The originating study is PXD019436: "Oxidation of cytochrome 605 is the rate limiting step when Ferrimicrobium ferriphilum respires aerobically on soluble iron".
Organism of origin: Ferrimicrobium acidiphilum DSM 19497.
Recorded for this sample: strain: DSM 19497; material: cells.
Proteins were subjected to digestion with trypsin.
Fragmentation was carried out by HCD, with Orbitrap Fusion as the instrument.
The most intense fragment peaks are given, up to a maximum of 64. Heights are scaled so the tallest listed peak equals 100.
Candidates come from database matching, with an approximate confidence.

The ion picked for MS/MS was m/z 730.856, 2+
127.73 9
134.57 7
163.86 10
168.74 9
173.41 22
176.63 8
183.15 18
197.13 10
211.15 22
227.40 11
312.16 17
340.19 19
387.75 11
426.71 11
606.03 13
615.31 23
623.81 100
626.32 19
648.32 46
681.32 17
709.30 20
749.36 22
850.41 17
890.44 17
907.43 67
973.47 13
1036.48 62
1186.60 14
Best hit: VDPIEGTTPTAM[+15.9949]GR
ID confidence: 0.95
PTMs: oxidation on M12
Calculated mass: 1459.6977 Da
Matched intensity: 64%
Cleavages seen: 8 of 13
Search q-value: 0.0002
From protein: Fructose-1,6-bisphosphatase (glpX, A0A0D8FX58)
Protein's organism: Ferrimicrobium acidiphilum
Residues the ladder does not order: P9-R14
Peak labels: 623.81 is y12²⁺, 907.43 is y9, 1036.48 is y10, 648.32 is y6, 749.36 is y7, 211.15 is internal-PI, 340.19 is internal-PIE, 183.15 is internal-PI-CO, 681.32 is y13²⁺, 850.41 is y8, 312.16 is b3